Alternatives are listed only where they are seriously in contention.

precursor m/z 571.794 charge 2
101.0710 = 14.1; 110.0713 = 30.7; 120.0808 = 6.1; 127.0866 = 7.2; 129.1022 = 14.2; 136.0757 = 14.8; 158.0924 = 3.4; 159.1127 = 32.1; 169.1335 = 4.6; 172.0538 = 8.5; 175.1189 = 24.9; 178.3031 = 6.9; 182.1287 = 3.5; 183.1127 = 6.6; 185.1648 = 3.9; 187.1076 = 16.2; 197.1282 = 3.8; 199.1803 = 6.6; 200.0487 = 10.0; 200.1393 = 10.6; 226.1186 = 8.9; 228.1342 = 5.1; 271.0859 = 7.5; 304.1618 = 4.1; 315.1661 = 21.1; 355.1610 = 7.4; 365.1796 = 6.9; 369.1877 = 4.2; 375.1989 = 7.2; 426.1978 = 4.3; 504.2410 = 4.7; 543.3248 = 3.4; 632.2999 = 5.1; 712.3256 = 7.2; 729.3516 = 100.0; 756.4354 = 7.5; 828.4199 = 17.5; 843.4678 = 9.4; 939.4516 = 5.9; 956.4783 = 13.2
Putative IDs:
#1 SVQVPQEAER (99%)
Formula: C47H79N15O18 | Theoretical neutral mass: 1141.5728 Da | Share of listed intensity explained: 69% | Cleavages seen: 8 of 9 | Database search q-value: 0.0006 | Protein match: Laminin subunit alpha (O3P69_010835, A0AAW0TGI6) | Residues: 3174-3183
Annotated peaks: 175.1189 y1, 304.1618 y2, 375.1989 y3, 504.2410 y4, 632.2999 y5, 729.3516 y6, 365.1796 y6²⁺, 828.4199 y7, 956.4783 y8, 187.1076 b2, 315.1661 b3, 158.0924 y1-NH3, 712.3256 y6-NH3, 939.4516 y8-NH3, 159.1127 a2, 169.1335 int VP-CO, 197.1282 int VP, 200.1393 int VQ-CO, 226.1186 int PQ, 228.1342 int VQ, 355.1610 int PQE, 426.1978 int PQEA, 101.0710 immonium Q

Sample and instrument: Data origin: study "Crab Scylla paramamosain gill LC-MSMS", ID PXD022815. Derived from Scylla paramamosain. Digestion: trypsin. The measurements used Orbitrap Fusion Lumos as the mass spectrometer and HCD for fragmentation.